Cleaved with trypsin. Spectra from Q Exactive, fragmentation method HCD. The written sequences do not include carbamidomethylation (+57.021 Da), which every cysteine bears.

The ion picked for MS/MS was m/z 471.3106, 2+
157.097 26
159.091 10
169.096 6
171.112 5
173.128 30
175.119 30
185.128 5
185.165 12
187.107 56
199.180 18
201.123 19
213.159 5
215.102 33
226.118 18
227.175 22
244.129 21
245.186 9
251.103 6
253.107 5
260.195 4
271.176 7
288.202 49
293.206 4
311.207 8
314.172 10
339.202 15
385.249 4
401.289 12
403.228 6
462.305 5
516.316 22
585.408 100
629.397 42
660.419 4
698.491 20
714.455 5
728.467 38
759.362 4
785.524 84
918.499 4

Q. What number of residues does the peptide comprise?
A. Peptide length = 9 residues.

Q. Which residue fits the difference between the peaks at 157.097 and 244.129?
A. The spacing comes out at 87.032. That corresponds to serine (S), residue mass 87.032.

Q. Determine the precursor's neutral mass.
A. Taking the proton mass 1.00728 off the m/z and then multiplying by 2 gives 940.607 Da.

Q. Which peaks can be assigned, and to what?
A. {"157.097": "b2", "169.096": "int VS-H2O", "173.128": "int SI-CO", "175.119": "y1", "185.128": "int IA", "187.107": "int VS", "199.180": "int II-CO", "201.123": "int SI", "226.118": "b3-H2O", "227.175": "int II", "244.129": "b3", "271.176": "y2-NH3", "288.202": "y2", "293.206": "y5²⁺", "339.202": "b4-H2O", "401.289": "y3", "462.305": "precursor-H2O²⁺", "585.408": "y5", "698.491": "y6", "785.524": "y7"}

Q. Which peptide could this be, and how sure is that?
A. GVSIIAIIR, 0.99

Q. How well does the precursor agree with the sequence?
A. From the calculated m/z, 471.3108, an error of -0.3 ppm follows.

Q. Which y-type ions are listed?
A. y1, y2, y3, y5, y6 and y7.

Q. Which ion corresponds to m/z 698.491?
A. The peak at m/z 698.491 is y6: the last 6 residues (IIAIIR), charge 1+.

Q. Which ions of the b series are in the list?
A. b2 and b3.